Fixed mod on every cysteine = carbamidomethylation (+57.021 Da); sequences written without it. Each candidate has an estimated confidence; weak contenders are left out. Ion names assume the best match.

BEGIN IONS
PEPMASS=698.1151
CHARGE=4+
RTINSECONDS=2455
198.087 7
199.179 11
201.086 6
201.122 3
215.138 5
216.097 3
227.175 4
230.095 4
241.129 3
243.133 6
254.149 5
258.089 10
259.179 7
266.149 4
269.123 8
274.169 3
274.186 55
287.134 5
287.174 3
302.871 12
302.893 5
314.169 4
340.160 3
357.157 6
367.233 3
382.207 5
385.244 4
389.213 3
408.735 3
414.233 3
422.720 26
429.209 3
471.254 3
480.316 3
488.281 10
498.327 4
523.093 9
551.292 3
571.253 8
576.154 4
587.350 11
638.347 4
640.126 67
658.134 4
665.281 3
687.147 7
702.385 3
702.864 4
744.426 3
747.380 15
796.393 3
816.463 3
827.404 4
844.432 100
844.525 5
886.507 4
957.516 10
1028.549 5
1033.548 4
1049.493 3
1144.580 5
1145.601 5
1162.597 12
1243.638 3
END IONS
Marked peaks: 198.09 is internal GGT-H2O | 199.18 is a2 | 201.09 is internal AE | 215.14 is internal TI | 216.10 is internal GGT | 227.18 is b2 | 230.10 is internal PC-CO | 243.13 is internal EI | 258.09 is internal PC | 274.19 is y2 | 287.13 is internal AGGT | 314.17 is internal IEA | 357.16 is internal PCV | 367.23 is b4-H2O | 385.24 is b4 | 389.21 is y3 | 422.72 is y7++ | 471.25 is y4-NH3 | 480.32 is b5-H2O | 488.28 is y4 | 498.33 is b5 | 571.25 is internal PCVVD | 587.35 is y5 | 744.43 is b7-H2O | 747.38 is y6 | 827.40 is y7-NH3 | 844.43 is y7 | 886.51 is b9-H2O | 957.52 is y8 | 1028.55 is y9 | 1033.55 is b10 | 1144.58 is b11-H2O | 1162.60 is b11 | 1243.64 is y12
Peptide: LLGTIYTAAEEIEAAGGTALPCVVDVR
Estimated confidence: 0.99
PTMs: only the fixed ones
Formula: C122H201N31O41S
Calculated mass: 2788.4317 Da
Precursor mass error: -0.1 ppm
Matched intensity: 65%
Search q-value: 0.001

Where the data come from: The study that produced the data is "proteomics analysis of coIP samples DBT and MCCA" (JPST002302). Biological source: Mus musculus. Sample conditions: genotype: wild type; treatment: anti-MCCA antibody pull-down. enzyme=trypsin. MS instrument: Q Exactive | fragmentation: HCD.